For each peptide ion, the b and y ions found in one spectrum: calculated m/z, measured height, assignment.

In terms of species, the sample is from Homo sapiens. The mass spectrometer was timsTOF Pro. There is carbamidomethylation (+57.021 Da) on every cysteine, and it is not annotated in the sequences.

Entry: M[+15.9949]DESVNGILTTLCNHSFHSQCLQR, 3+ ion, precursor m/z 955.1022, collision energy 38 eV
263.0696	22.3 (b2)
392.1122	48.5 (b3)
479.1442	37.9 (b4)
578.2126	26.2 (b5)
692.2556	42.7 (b6)
862.3611	68.0 (b8)
894.4069	66.0 (y14++)
894.8982	52.4 (b16++)
944.9307	41.7 (y15++)
975.4452	79.6 (b9)
1001.4727	43.7 (y16++)
1058.0148	49.5 (y17++)
1086.5255	100.0 (y18++)
1143.5470	94.2 (y19++)
1193.0812	45.6 (y20++)
1236.5972	30.1 (y21++)
1358.6320	46.6 (y23++)

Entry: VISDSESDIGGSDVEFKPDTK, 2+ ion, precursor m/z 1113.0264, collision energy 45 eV
415.2187	51.4 (b4)
460.2402	56.7 (y4)
588.3351	100.0 (y5)
718.3254	58.1 (b7)
833.3523	54.1 (b8)
864.4462	81.1 (y7)

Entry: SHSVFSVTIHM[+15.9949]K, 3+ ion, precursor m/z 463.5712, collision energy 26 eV
225.0982	29.6 (b2)
312.1302	38.4 (b3)
411.1987	25.1 (b4)
431.2071	100.0 (y3)
544.2912	26.4 (y4)
558.2671	67.9 (b5)
645.3389	15.1 (y5)
831.4393	34.0 (y7)
978.5077	28.9 (y8)

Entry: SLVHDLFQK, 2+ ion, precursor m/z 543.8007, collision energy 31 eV
275.1714	15.1 (y2)
422.2398	26.7 (y3)
437.2507	15.6 (b4)
535.3239	32.2 (y4)
552.2776	62.9 (b5)
650.3508	92.2 (y5)
665.3617	92.2 (b6)
787.4097	100.0 (y6)
812.4301	20.6 (b7)
886.4781	22.0 (y7)
940.4887	11.9 (b8)

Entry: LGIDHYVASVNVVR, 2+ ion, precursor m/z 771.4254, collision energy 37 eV
399.2238	53.9 (b4)
487.2987	20.9 (y4)
536.2827	67.8 (b5)
586.3671	40.0 (y5)
673.3992	40.9 (y6)
699.3461	73.0 (b6)
744.4363	80.9 (y7)
798.4145	27.0 (b7)
843.5047	99.1 (y8)
869.4516	27.8 (b8)
956.4836	20.9 (b9)
1006.5680	100.0 (y9)
1143.6270	37.4 (y10)
1258.6538	20.9 (y11)
1367.7318	11.3 (b13)
1371.7379	8.7 (y12)

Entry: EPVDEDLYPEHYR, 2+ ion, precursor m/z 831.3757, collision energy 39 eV
338.1823	9.6 (y2)
441.1980	5.5 (b4)
475.2412	12.9 (y3)
570.2406	15.8 (b5)
604.2838	14.0 (y4)
685.2675	6.8 (b6)
701.3365	100.0 (y5)
798.3516	6.8 (b7)
864.3999	37.8 (y6)
961.4149	10.3 (b8)
977.4839	10.7 (y7)
1092.5109	12.3 (y8)
1221.5535	8.8 (y9)
1336.5804	4.9 (y10)
1435.6488	4.7 (y11)

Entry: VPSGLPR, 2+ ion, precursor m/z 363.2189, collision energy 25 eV
272.1717	88.9 (y2)
385.2558	100.0 (y3)
442.2773	9.3 (y4)
454.2660	38.9 (b5)
529.3093	24.1 (y5)

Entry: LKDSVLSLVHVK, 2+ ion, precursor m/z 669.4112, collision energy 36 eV
242.1863	21.8 (b2)
357.2133	100.0 (b3)
383.2401	44.4 (y3)
444.2453	52.4 (b4)
482.3085	33.9 (y4)
543.3137	62.9 (b5)
595.3926	9.7 (y5)
656.3978	18.5 (b6)
682.4246	25.8 (y6)
743.4298	27.4 (b7)
795.5087	58.1 (y7)
856.5139	8.9 (b8)
894.5771	41.1 (y8)
955.5823	76.6 (b9)
981.6091	44.4 (y9)
1092.6411	40.3 (b10)
1096.6361	50.0 (y10)
1224.7311	25.0 (y11)

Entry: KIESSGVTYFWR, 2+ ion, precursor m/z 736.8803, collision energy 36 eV
242.1863	70.8 (b2)
361.1983	43.8 (y2)
371.2289	53.1 (b3)
458.2609	47.7 (b4)
508.2667	36.9 (y3)
545.2930	69.2 (b5)
602.3144	35.4 (b6)
671.3300	38.5 (y4)
701.3828	8.5 (b7)
772.3777	100.0 (y5)
802.4305	7.7 (b8)
871.4461	40.0 (y6)
928.4676	26.1 (y7)
1015.4996	71.5 (y8)
1102.5316	7.7 (y9)
1112.5623	40.8 (b10)
1231.5742	42.3 (y10)
1344.6583	73.1 (y11)